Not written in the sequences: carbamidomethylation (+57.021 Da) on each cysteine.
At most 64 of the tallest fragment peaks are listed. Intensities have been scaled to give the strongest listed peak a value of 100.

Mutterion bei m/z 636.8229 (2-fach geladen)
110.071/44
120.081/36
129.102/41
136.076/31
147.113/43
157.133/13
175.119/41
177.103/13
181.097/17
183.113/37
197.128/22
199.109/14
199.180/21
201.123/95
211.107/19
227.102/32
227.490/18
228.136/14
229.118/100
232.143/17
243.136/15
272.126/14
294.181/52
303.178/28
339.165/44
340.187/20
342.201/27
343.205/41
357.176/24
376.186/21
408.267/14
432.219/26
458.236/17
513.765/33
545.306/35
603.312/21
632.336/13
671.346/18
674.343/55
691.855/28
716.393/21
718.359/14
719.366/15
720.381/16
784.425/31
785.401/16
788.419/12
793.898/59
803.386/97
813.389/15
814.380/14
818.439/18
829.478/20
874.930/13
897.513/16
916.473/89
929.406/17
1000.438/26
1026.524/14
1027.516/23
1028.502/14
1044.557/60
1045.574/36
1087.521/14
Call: EVQLEELEAGR, probability 0.99
Error: -3.5 ppm
Backbone bonds with an ion: 9 of 10
Protein match: Galactokinase (GALK1, A6H768)
Precursor neutral mass: 1271.631 Da
Ions assigned:
175.119 y1
201.123 a2
211.107 b2-H2O
229.118 b2
232.143 y2
303.178 y3
339.165 b3-H2O
357.176 b3
432.219 y4
513.765 y9-H2O²⁺
545.306 y5
674.343 y6
803.386 y7
916.473 y8
1026.524 y9-H2O
1027.516 y9-NH3

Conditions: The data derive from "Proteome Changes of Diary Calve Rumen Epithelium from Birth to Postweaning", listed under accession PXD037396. Species of origin: Bos taurus. The study follows how the rumen epithelium of dairy calves changes in protein make-up from birth to after weaning. Male Holstein calves were sampled at day 0, 30, 60 and 90 of age, five per age. Their rumen epithelium was profiled by label-free shotgun proteomics. Sample conditions: strain: Holstein; material: rumen epithelium. The protease used was trypsin. Instrument used: Q Exactive HF. Fragmentation used: HCD.